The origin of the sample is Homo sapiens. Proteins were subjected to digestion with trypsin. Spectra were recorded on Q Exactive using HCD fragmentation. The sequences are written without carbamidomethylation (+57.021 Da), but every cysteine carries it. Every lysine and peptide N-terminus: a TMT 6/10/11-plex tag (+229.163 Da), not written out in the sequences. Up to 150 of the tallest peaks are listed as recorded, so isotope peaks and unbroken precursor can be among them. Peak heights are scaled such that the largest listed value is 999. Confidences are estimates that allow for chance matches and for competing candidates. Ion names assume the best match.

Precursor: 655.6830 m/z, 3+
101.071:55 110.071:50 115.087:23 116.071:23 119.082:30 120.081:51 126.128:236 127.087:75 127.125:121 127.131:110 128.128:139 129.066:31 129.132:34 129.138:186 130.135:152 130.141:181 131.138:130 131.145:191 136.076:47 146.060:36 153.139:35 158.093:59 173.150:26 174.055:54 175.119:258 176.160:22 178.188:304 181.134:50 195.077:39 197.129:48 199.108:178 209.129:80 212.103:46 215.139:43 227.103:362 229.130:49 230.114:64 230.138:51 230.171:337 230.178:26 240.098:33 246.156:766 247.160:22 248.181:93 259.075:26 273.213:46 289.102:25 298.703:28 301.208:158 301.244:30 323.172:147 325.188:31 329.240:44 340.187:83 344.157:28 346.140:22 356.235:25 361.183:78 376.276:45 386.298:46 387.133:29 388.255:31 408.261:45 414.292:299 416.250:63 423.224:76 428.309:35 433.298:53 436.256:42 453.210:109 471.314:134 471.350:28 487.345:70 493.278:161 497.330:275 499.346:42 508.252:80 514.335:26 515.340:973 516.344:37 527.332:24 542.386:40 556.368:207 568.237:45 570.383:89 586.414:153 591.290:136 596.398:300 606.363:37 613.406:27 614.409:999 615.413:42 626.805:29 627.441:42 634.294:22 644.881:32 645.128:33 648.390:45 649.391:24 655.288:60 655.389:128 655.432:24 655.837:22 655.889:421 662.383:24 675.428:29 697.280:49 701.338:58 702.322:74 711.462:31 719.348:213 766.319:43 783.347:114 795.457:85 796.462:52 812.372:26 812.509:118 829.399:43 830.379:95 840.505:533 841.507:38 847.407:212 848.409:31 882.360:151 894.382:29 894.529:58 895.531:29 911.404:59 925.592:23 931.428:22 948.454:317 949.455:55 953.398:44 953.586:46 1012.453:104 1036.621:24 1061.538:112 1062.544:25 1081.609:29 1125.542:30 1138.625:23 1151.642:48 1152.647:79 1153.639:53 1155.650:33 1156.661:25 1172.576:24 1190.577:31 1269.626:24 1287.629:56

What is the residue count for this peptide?
The peptide has 15 residues.

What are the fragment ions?
101.07	Imm-Q
120.08	Imm-F
126.13	tag reporter
127.13	tag reporter
127.13	tag reporter
128.13	tag reporter
129.13	tag reporter
129.14	tag reporter
130.14	tag reporter
130.14	tag reporter
131.14	tag reporter
131.15	tag reporter
158.09	y1-NH3
175.12	y1
197.13	internal VP
199.11	internal PE-CO
212.10	internal TQ-H2O
215.14	internal LT
227.10	internal PE
229.13	y2-NH3
230.11	internal TQ
230.17	whole tag
246.16	y2
247.16	y2 isotope
273.21	a1
301.21	b1
340.19	internal PEL
344.16	y3-NH3
361.18	y3
386.30	a2
414.29	b2
487.35	a3
497.33	b3-H2O
508.25	y4
515.34	b3
516.34	b3 isotope
586.41	a4
591.29	y5-CH4SO
596.40	b4-H2O
614.41	b4
615.41	b4 isotope
711.46	b5
719.35	y6-CH4SO
766.32	y6-NH3
783.35	y6
812.51	a6
840.51	b6
841.51	b6 isotope
847.41	y7-CH4SO
848.41	y7-CH4SO isotope
894.38	y7-NH3
911.40	y7
925.59	a7
948.45	y8-CH4SO
949.46	y8-CH4SO isotope
953.59	b7
1012.45	y8
1036.62	b8-H2O
1061.54	y9-CH4SO
1062.54	y9-CH4SO isotope
1125.54	y9
1190.58	y10-CH4SO
1287.63	y11-CH4SO

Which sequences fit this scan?
ALTVPELTQQM(ox)FDAR 99%